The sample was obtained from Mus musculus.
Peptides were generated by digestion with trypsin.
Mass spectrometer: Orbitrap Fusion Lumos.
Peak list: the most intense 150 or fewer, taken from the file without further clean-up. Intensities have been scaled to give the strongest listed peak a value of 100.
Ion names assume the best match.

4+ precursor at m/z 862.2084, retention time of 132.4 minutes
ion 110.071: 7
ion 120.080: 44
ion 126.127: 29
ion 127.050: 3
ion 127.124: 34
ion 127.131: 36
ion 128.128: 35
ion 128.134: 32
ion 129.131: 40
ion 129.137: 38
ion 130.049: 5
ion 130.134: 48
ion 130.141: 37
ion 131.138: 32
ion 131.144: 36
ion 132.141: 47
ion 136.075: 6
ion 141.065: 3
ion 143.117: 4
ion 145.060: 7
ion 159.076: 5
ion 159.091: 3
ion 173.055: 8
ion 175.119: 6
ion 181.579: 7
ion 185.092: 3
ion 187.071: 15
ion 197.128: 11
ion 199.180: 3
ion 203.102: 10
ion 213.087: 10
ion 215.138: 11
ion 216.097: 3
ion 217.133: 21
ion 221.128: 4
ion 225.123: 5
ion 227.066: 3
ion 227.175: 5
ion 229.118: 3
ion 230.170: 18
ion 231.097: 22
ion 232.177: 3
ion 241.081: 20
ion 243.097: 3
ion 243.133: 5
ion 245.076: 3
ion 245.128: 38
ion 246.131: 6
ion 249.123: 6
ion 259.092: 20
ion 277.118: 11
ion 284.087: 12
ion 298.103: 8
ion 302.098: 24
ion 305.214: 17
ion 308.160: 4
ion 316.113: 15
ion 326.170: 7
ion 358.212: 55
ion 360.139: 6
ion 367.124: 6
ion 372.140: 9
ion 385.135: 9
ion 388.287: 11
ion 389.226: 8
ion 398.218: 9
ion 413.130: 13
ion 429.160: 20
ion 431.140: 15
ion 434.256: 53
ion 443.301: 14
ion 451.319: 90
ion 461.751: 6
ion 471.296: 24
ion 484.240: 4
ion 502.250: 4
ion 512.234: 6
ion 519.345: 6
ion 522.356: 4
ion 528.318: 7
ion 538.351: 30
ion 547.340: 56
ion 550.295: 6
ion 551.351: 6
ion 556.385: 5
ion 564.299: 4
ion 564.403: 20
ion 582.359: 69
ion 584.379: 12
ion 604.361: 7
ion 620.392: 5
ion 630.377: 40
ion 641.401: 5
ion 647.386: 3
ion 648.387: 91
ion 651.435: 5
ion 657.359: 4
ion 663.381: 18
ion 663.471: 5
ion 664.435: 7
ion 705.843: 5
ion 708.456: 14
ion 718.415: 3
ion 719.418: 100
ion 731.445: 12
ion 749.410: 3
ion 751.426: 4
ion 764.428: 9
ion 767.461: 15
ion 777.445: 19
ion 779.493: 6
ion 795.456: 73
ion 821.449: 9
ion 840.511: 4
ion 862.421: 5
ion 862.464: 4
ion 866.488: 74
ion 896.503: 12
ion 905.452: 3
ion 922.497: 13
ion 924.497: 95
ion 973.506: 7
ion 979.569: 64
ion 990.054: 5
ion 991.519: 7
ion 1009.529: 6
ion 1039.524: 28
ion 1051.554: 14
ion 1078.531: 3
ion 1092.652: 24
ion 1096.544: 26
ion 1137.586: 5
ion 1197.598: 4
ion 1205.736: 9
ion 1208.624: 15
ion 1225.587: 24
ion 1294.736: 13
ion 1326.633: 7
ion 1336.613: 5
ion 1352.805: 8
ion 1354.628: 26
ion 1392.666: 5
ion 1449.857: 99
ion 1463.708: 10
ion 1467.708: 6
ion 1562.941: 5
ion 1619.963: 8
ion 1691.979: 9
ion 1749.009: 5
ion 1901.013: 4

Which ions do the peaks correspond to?
451.319 (y1 +K(+304.21)); 582.359 (y2 +M); 719.418 (y3 +H); 866.488 (y4 +F); 979.569 (y5 +L); 1092.652 (y6 +I); 1205.736 (y7 +L); 1352.805 (y8 +F); 1449.857 (y9 +P); 1562.941 (y10 +L); 1619.963 (y11 +G); 1749.009 (y12 +E); 990.054 (y14 2+ +TE); 434.256 (b1 +(+304.21)-E); 547.340 (b2 +I); 648.387 (b3 +T); 795.456 (b4 +F); 924.497 (b5 +E); 1039.524 (b6 +N(+0.98)); 1096.544 (b7 +G); 1225.587 (b8 +E); 1354.628 (b9 +E); 1467.708 (b10 +L); 630.377 (b3-H2O); 777.445 (b4-H2O); 1078.531 (b7-H2O); 1336.613 (b9-H2O); 519.345 (a2); 620.392 (a3); 767.461 (a4); 896.503 (a5); 1197.598 (a8); 1326.633 (a9); 145.060 (internal-N(+0.98)G-CO); 159.076 (internal-GE-CO); 173.055 (internal-N(+0.98)G); 187.071 (internal-GE); 197.128 (internal-IT-H2O); 199.180 (internal-LI-CO); 203.102 (internal-TE-CO); 213.087 (internal-TE-H2O); 215.138 (internal-IT); 217.133 (internal-PF-CO); 221.128 (internal-TF-CO); 225.123 (internal-EL-H2O); 227.066 (internal-EN(+0.98)-H2O); 227.175 (internal-LI); 231.097 (internal-TE); 241.081 (internal-EE-H2O); 243.133 (internal-EL); 245.076 (internal-EN(+0.98)); 245.128 (internal-PF); 249.123 (internal-TF); 259.092 (internal-EE); 277.118 (internal-FE); 284.087 (internal-EN(+0.98)G-H2O); 298.103 (internal-GEE-H2O); 302.098 (internal-EN(+0.98)G); 316.113 (internal-GEE); 358.212 (internal-LPF); 360.139 (internal-TEE); 398.218 (internal-LFH); 431.140 (internal-EN(+0.98)GE); 471.296 (internal-LPFL); 584.379 (internal-PFLIL); 731.445 (internal-PFLILF); 110.071 (imm H); 120.080 (imm F); 305.214 (tag ion); 126.127 (reporter); 127.124 (reporter); 127.131 (reporter); 128.128 (reporter); 128.134 (reporter); 129.131 (reporter); 129.137 (reporter); 130.134 (reporter); 130.141 (reporter); 131.138 (reporter); 131.144 (reporter); 132.141 (reporter); 246.131 (internal-PF iso1)

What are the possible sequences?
{"(+304.21)-EITFEN(+0.98)GEELTEEGLPFLILFHMK(+304.21)": 0.99}